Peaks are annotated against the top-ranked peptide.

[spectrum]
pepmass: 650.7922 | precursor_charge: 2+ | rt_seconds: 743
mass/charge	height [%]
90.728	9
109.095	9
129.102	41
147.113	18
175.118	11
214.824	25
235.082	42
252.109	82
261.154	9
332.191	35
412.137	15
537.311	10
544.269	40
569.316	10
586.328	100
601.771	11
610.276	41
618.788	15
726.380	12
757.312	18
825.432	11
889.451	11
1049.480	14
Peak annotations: 252.11 (b2); 235.08 (b2-NH3); 610.28 (b5); 129.10 (y1-H2O); 544.27 (y5); 332.19 (y3); 757.31 (b6); 147.11 (y1); 618.79 (precursor-CH4SO 2+); 412.14 (b3); 1049.48 (y9); 726.38 (y7-CH4SO); 889.45 (y8); 261.15 (y2)
Hits:
- NHC[Carbamidomethyl]VVM[Oxidation]PDANK (confidence 99%)
PTMs: carbamidomethylation on C3 and oxidation on M6; Theoretical neutral mass: 1299.5700 Da; Mass error: -0.1 ppm; Intensity explained: 67%; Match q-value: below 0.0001; Order not shown by the fragments: N1-H2, P7-D8

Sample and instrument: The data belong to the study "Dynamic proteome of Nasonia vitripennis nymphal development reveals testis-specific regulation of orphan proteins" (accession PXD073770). This sample is of Nasonia vitripennis origin. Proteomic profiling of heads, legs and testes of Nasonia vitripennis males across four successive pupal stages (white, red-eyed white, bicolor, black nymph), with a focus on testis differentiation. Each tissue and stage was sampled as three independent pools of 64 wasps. The protease here was trypsin. Acquisition instrument: Q Exactive HF.